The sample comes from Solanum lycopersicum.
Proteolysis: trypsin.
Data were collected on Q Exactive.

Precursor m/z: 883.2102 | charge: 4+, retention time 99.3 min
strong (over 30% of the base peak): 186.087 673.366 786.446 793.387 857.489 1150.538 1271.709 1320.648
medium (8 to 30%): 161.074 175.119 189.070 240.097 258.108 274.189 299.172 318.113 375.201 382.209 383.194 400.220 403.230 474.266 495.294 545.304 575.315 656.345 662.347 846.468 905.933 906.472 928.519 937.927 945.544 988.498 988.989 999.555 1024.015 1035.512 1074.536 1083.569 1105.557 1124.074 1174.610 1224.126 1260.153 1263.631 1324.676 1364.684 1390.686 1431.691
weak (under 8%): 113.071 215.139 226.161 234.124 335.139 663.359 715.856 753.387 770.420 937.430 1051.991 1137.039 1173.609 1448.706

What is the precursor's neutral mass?
Multiplying (m/z − 1.00728) by 4 gives a neutral mass of 3528.812 Da.

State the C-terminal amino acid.
Arginine, i.e. R.

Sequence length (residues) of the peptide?
Peptide length = 35 residues.

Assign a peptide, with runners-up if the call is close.
ANITIGEALEATVVTAGSRPVDYSDAAAIQAAEVR
Confidence: 0.99
Next best: none

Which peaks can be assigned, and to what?
673.366 y6, 186.087 b2, 786.446 y7, 857.489 y8, 382.209 b4-H2O, 545.304 y5, 1074.536 y21 2+, 1124.074 y22 2+, 175.119 y1, 258.108 int. GEA, 274.189 y2, 495.294 b5-H2O, 474.266 y4, 928.519 y9, 299.172 b3, 400.220 b4, 1024.015 y20 2+, 656.345 y6-NH3, 988.498 y19 2+, 999.555 y10, 1364.684 y13, 403.230 y3, 1224.126 y24 2+, 1083.569 b11, 240.097 int. GEA-H2O, 383.194 b4-NH3, 753.387 b8-NH3, 215.139 int. IT, 1173.609 y23 2+
Another precursor seems to contribute: GMEQGIDEIMSSLAER (2+, m/z 883.41): 189.070 b2, 318.113 b3, 375.201 y3, 575.315 y5, 662.347 y6, 793.387 y7, 906.472 y8, 1035.512 y9, 1150.538 y10, 1263.631 y11, 1320.648 y12, 1448.706 y13